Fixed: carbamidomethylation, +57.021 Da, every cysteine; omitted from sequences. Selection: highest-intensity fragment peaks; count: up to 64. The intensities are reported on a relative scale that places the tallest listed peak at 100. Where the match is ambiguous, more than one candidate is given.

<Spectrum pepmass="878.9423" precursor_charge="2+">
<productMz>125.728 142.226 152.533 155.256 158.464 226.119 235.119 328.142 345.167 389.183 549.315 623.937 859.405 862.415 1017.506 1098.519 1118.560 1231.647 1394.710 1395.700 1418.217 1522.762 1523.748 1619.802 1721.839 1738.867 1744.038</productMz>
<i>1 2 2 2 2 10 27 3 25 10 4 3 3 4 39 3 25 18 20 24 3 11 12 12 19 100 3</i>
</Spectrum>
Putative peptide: HPQYLTPNQEFNIR [near certain]
Mods: none | Mass error: +0.4 ppm | Share of listed intensity explained: 52% | Bond coverage: 7 of 13 | Protein match: NFX1-type zinc finger-containing protein 1-like (LOC113498514, A0A7E5W1E6) | Precursor neutral mass: 1755.870 Da
Annotated peaks: 549.315 y4, 1017.506 y8, 1118.560 y9, 1231.647 y10, 1394.710 y11, 1522.762 y12, 1619.802 y13, 235.119 b2, 345.167 b3-H2O, 226.119 PQ internal, 389.183 PQY internal

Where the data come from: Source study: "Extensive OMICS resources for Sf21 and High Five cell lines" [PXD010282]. Species listed for the study: Spodoptera frugiperda and Trichoplusia ni. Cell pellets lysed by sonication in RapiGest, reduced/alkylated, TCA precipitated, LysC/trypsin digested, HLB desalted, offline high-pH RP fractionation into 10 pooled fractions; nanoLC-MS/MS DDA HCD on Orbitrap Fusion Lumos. Recorded for this sample: strain: High Five; material: cells; extract: tryptic peptides, high pH reversed-phase prefractionated; method: MaxQuant Andromeda peak list, HCD FTMS. The sample was digested using trypsin. Fragment m/z values are singly charged equivalents where a charge could be assigned, and as recorded otherwise.